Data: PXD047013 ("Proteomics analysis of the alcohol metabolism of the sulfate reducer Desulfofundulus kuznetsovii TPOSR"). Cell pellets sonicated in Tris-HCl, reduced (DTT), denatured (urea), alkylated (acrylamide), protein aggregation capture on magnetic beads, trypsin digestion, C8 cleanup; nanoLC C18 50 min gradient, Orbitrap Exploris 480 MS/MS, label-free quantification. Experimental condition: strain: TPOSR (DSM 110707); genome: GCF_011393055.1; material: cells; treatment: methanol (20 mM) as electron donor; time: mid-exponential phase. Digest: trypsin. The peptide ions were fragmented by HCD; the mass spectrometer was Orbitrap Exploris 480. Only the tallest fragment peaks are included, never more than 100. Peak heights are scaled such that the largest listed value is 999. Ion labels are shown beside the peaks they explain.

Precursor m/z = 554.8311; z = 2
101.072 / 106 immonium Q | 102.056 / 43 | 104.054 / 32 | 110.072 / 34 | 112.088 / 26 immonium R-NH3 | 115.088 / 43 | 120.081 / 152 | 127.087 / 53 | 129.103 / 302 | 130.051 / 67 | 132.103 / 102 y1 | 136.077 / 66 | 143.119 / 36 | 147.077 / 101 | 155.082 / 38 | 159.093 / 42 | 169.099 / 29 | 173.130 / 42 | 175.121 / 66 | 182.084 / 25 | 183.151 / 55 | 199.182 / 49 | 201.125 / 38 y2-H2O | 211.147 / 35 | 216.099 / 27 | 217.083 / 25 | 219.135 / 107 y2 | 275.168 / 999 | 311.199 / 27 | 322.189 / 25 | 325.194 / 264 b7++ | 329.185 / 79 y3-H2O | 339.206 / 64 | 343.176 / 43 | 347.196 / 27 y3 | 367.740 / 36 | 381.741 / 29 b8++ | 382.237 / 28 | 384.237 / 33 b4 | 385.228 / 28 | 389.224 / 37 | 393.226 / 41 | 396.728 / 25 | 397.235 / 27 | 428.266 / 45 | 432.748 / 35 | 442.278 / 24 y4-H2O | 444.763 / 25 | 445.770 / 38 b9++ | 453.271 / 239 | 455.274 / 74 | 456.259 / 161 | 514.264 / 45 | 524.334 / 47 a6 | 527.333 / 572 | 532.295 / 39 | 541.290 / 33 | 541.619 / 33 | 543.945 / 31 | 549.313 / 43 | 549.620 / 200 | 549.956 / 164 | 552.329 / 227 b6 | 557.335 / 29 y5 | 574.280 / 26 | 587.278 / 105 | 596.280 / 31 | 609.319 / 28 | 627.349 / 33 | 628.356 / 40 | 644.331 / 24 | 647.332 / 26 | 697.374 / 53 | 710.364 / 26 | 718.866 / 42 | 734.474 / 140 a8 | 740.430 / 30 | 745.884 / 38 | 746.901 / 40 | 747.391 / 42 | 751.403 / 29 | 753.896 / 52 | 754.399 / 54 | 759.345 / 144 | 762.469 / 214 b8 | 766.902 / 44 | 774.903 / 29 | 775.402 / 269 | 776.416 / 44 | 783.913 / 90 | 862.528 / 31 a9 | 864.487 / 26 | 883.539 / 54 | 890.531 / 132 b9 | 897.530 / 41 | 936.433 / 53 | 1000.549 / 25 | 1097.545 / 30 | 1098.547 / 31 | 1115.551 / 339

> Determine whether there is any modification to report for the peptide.
None to report.

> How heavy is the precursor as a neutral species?
Applying (m/z − 1.00728) × 2 yields 1107.648 Da.

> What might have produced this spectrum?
{"GGRIPAPIQSL": 0.99}

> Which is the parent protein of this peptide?
UPF0210 protein SAMN02745219_00114 (SAMN02745219_00114, A0A1M6AEU4, Desulfofundulus thermosubterraneus), residues 440 to 450.